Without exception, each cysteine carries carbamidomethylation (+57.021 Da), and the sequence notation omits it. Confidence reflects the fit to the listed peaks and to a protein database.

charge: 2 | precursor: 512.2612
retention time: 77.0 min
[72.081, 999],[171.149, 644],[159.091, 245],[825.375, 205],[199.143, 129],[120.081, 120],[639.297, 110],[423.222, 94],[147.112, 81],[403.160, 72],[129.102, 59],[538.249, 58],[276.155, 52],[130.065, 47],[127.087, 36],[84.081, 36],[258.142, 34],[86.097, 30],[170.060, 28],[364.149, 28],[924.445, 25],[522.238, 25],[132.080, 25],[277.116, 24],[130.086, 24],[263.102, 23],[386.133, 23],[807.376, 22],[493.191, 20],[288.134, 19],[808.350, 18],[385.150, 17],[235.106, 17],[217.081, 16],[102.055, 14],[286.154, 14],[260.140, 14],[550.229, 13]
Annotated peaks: 147.112 y1 +K | 276.155 y2 +E | 423.222 y3 +F | 538.249 y4 +D | 639.297 y5 +T | 825.375 y6 +W | 924.445 y7 +V | 199.143 b2 +VV | 129.102 y1-H2O | 130.086 y1-NH3 | 258.142 y2-H2O | 808.350 y6-NH3 | 171.149 a2 | 217.081 TD internal | 235.106 DF-CO internal | 260.140 WT-CO internal | 263.102 DF internal | 277.116 FE internal | 286.154 VW internal | 288.134 WT internal | 364.149 TDF internal | 385.150 WTD-H2O internal | 403.160 WTD internal | 493.191 TDFE internal | 550.229 WTDF internal | 72.081 imm(V) | 84.081 imm(K-NH3) | 102.055 imm(E) | 120.081 imm(F) | 159.091 imm(W)
ID: VVWTDFEK, probability 99%
Modifications: none | Elemental formula: C49H70N10O14 | Bonds covered: 7 of 7 | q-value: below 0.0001 | From protein: Embryonic 1 beta-globin (hbbe1.3, O93548) | Species: Danio rerio | Measured neutral mass: 1022.508 Da

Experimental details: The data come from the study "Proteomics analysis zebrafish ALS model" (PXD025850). This one is from Danio rerio. Sample conditions: material: whole larvae; time: 6 days post fertilization. The proteins were cleaved with trypsin. Mass spectrometer: Q Exactive.